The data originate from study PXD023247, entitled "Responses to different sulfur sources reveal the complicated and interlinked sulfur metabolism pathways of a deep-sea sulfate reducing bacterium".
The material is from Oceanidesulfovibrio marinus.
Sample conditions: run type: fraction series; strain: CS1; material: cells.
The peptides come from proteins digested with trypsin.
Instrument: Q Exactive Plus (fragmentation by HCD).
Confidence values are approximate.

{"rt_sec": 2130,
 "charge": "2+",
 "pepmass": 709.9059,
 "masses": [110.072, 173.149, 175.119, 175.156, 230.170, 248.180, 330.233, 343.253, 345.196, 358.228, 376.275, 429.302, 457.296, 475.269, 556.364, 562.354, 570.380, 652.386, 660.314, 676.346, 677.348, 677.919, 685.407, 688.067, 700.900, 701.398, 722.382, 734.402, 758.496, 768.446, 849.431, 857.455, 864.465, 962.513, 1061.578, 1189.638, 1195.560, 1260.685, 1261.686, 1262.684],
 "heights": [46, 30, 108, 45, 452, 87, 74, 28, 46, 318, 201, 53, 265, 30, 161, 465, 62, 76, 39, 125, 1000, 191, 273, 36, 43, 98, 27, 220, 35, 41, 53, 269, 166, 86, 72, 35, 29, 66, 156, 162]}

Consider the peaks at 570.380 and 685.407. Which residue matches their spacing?
Delta = 115.027; match: aspartate (D) (residue mass 115.027).

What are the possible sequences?
(tmt)-QVLDGDWK(tmt)
Probability correct: 99%

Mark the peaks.
y1 (376.28); y2 (562.35); y4 (734.40); y5 (849.43); y6 (962.51); y7 (1061.58); b1 (358.23); b2 (457.30); b3 (570.38); b4 (685.41); b6 (857.46); a1 (330.23); a2 (429.30); prec-H2O 2+ (700.90); cleaved tag (230.17)

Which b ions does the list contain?
b1, b2, b3, b4 and b6.

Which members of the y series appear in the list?
y1, y2, y4, y5, y6 and y7.

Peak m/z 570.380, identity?
Peak m/z 570.380 -> b3: the first 3 residues (QVL), charge 1+.

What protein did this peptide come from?
BMP family ABC transporter substrate-binding protein (E8L03_18100, A0ABX6NJ83), residues 278 to 285.